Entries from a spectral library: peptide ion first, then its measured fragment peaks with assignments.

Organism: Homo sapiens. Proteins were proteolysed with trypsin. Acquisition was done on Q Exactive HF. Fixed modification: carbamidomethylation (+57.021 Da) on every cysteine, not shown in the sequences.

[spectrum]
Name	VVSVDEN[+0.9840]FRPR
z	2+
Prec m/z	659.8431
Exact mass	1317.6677
{129.1023, 90}
{136.0757, 19}
{147.1128, 11}
{159.1128, 18}
{169.0611, 24}
{170.0925, 28}
{171.1493, 100} "a2"
{175.1197, 34} "y1"
{186.0875, 44}
{189.0864, 22}
{199.1446, 55} "b2"
{217.0822, 25}
{268.1658, 25} "b3-H2O"
{272.1705, 43} "y2"
{283.1409, 11}
{286.1767, 23} "b3"
{288.1741, 47}
{338.1819, 43}
{373.2104, 19}
{400.2178, 45}
{410.2078, 35} "y6²⁺"
{470.2623, 77}
{537.7377, 23}
{560.7711, 38} "y9²⁺"
{569.2992, 11}
{575.3422, 73} "y4"
{610.3063, 21} "y10²⁺"
{633.3214, 30}
{648.3356, 27}
{682.3868, 11}
{744.3464, 18} "b7"
{829.4637, 17}
{917.4153, 18} "y7-NH3"
{918.4709, 49}
{934.4366, 29} "y7"
{944.3922, 11}
{1017.5329, 11}
{1047.5095, 19} "b9"
{1103.5167, 40} "y9-NH3"
{1120.5436, 30} "y9"
How sure: near certain